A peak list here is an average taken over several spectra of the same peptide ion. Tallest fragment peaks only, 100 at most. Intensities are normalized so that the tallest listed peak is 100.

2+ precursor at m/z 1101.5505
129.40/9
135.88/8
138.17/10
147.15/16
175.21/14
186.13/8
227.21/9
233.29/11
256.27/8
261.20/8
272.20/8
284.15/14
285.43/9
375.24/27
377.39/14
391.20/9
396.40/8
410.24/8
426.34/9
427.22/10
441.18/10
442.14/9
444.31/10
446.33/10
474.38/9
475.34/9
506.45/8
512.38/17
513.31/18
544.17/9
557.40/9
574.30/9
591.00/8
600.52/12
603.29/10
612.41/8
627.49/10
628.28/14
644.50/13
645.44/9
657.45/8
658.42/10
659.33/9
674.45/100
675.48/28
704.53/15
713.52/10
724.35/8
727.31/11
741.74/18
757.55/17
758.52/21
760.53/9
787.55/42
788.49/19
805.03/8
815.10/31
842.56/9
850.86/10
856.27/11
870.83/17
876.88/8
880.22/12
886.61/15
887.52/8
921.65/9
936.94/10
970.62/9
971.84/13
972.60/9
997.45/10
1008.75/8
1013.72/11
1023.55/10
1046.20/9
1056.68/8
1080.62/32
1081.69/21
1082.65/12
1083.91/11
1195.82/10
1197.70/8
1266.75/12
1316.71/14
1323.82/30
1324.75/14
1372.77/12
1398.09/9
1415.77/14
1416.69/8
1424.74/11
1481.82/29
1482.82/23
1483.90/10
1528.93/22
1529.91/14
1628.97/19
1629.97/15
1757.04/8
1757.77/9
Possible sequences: {"FLNAGAFGTGADGHVLPAETTR": 0.99}
Modified residues: none
Theoretical neutral mass: 2201.0865 Da
Intensity explained: 53%
Bonds covered: 17 of 21
Ion assignments: y1+ at 175.21, y3+ at 377.39, y4+ at 506.45, y6+ at 674.45, y7+ at 787.55, y8+ at 886.61, y9+ at 1023.55, y10+ at 1080.62, y11+ at 1195.82, y12+ at 1266.75, y13+ at 1323.82, y14+ at 1424.74, y15+ at 1481.82, y15++ at 741.74, y16+ at 1628.97, y16++ at 815.10, y18+ at 1757.04, y20++ at 971.84, b2+ at 261.20, b3+ at 375.24, b4+ at 446.33, b6+ at 574.30, b14+ at 1316.71, b15+ at 1415.77, b16+ at 1528.93, y6-NH3+ at 657.45, b6-NH3+ at 557.40, b7-NH3+ at 704.53, b8-H2O+ at 760.53, a2+ at 233.29, y6+ 13C at 675.48, y7+ 13C at 788.49, y8+ 13C at 887.52, y10+ 13C at 1081.69, y13+ 13C at 1324.75, b15+ 13C at 1416.69, y15+ 13C at 1482.82, b16+ 13C at 1529.91, y16+ 13C at 1629.97

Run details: The origin of the sample is Zea mays. Fragmentation used: HCD. The fragment scans are low resolution (about ±0.5 m/z).